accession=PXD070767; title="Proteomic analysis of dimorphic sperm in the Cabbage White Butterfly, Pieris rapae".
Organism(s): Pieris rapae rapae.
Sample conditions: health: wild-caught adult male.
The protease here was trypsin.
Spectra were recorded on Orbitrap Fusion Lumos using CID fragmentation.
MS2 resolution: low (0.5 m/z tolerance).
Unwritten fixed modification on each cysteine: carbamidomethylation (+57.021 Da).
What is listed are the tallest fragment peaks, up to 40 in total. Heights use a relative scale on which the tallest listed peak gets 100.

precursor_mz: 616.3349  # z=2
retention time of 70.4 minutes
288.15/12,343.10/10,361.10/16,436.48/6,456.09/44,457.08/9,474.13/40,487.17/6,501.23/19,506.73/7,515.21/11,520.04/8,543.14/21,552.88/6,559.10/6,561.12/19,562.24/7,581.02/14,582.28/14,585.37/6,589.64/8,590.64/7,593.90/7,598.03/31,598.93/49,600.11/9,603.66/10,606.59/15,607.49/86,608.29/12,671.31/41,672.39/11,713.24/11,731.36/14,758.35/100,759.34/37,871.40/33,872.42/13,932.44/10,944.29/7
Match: DSGTISGLNVLR
Probability correct: 99%
PTMs: none; Calculated monoisotopic mass: 1230.6568 Da; Mass error: -1.3 ppm; Share of listed intensity explained: 72%; Cleavages seen: 7 of 11; Neutral mass: 1230.655 Da
Identified fragments: 288.15 = y2; 343.10 = b4-18; 361.10 = b4; 436.48 = y8^2; 456.09 = b5-18; 457.08 = b5-18 M+1; 474.13 = b5; 487.17 = y9^2; 501.23 = y4; 515.21 = y10^2; 543.14 = b6-18; 561.12 = b6; 562.24 = b6 M+1; 607.49 = p-18^2; 671.31 = y6; 672.39 = y6 M+1; 713.24 = b8-18; 731.36 = b8; 758.35 = y7; 759.34 = y7 M+1; 871.40 = y8; 872.42 = y8 M+1; 944.29 = b10